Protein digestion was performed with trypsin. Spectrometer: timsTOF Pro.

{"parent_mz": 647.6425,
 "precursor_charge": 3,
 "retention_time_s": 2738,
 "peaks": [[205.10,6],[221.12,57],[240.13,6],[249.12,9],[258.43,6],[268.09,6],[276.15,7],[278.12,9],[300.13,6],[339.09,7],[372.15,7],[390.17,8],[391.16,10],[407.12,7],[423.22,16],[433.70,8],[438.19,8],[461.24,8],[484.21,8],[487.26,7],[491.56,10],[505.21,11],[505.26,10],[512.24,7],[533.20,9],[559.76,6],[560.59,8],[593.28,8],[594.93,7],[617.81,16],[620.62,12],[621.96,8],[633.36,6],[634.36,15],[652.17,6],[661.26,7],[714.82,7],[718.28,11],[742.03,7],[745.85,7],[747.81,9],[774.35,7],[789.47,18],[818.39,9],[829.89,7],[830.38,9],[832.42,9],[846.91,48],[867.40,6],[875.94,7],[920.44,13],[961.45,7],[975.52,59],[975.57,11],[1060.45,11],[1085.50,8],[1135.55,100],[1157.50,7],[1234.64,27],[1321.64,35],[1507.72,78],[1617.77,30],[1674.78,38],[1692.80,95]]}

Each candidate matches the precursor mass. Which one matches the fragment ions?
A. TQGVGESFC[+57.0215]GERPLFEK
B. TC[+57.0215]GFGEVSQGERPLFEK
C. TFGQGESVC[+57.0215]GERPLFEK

The peptide is TFGQGESVC[+57.0215]GERPLFEK (C).

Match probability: 0.99
Interpreted peaks:
1135.55 → y9
1692.80 → y15
1507.72 → y13
975.52 → y8
221.12 → a2
846.91 → y15^2+
1674.78 → y15-H2O
1321.64 → y11
1617.77 → y14-H2O
1234.64 → y10
789.47 → y6
423.22 → y3
617.81 → y10^2+
920.44 → y16^2+
818.39 → y14^2+
249.12 → b2
390.17 → int FGQG
745.85 → y13-NH3^2+
487.26 → int PLFE
276.15 → y2
633.36 → y5
559.76 → y9-NH3^2+